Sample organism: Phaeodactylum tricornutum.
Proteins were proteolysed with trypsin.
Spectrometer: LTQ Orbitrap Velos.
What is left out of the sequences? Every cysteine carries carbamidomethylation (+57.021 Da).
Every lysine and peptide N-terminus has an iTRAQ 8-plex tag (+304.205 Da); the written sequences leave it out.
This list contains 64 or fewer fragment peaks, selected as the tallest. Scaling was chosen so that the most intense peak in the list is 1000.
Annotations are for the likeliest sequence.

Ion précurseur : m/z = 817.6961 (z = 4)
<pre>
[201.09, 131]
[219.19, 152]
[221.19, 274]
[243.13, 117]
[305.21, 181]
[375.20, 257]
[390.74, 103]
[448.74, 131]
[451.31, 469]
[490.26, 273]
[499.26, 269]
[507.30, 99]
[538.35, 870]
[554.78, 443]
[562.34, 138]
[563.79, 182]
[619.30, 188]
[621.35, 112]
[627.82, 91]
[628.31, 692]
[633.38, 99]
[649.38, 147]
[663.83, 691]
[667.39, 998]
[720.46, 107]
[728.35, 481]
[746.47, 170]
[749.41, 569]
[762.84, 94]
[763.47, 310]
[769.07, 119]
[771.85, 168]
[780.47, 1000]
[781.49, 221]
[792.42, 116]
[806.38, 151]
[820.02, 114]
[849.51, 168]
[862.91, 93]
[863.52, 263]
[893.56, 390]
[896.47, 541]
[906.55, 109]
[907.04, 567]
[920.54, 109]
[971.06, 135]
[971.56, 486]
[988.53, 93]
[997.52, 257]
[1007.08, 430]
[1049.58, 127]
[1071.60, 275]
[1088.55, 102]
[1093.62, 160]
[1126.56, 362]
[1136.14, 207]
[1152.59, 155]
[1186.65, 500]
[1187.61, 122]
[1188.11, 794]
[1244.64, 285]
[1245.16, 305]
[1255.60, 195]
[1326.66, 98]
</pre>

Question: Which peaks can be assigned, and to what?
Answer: {"y1+ +K": 451.31, "y2+ +S": 538.35, "y3+ +E": 667.39, "y4+ +L": 780.47, "y4++": 390.74, "y5+ +I": 893.56, "y8++ +KEA": 763.47, "y9++ +L": 820.02, "y10++ +S": 863.52, "y11++ +S": 907.04, "y12++ +E": 971.56, "y13++ +A": 1007.08, "y14++ +E": 1071.60, "y15++ +E": 1136.14, "y16++ +T": 1186.65, "b2+ +TT": 507.30, "b3+ +N": 621.35, "b4+ +Q": 749.41, "b5+ +F": 896.47, "b6+ +T": 997.52, "b7+ +E": 1126.56, "b8+ +E": 1255.60, "b9+ +A": 1326.66, "b15++": 1152.59, "b16++ +A": 1188.11, "b17++ +I": 1244.64, "y3-H2O+": 649.38, "internal EA": 201.09, "internal LE": 243.13, "internal KE": 562.34, "intact tag": 305.21}

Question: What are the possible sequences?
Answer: TTNQFTEEAESSLKEAILESK
Chance of being right: 99%
Could also be: none in contention

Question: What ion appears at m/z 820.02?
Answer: m/z 820.02 represents y9++, namely the last 9 residues (LKEAILESK), charge 2+.

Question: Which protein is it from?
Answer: ATP synthase subunit alpha, chloroplastic (atpA, A0T0F1), residues 478 to 498.

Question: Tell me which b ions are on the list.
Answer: b2, b3, b4, b5, b6, b7, b8, b9, b15, b16 and b17.

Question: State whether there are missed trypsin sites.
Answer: After K14; 1 in total.